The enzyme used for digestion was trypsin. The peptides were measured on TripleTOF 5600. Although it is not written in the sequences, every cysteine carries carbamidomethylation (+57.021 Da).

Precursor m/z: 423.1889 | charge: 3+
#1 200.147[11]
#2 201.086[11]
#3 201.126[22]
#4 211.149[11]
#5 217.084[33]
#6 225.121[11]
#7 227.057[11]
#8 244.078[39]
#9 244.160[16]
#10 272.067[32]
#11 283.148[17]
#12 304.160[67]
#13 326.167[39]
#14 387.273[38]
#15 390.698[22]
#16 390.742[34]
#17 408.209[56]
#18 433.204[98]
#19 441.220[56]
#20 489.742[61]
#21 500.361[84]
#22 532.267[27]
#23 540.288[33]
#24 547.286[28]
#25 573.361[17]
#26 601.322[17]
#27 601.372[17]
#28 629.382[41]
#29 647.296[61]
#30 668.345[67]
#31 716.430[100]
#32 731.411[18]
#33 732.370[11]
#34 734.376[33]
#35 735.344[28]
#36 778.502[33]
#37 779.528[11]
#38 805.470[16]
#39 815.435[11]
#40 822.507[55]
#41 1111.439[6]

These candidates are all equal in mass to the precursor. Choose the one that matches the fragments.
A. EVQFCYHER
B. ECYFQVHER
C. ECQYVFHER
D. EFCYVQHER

Answer: B (ECYFQVHER). Ion matches (b and y): 2 for A, 6 for B, 3 for C and 3 for D.

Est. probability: 99%
Explained peaks: 272.067 = b2-H2O | 304.160 = y2 | 326.167 = y5-NH3^2+ | 408.209 = y6^2+ | 441.220 = y3 | 489.742 = y7^2+ | 540.288 = y4 | 668.345 = y5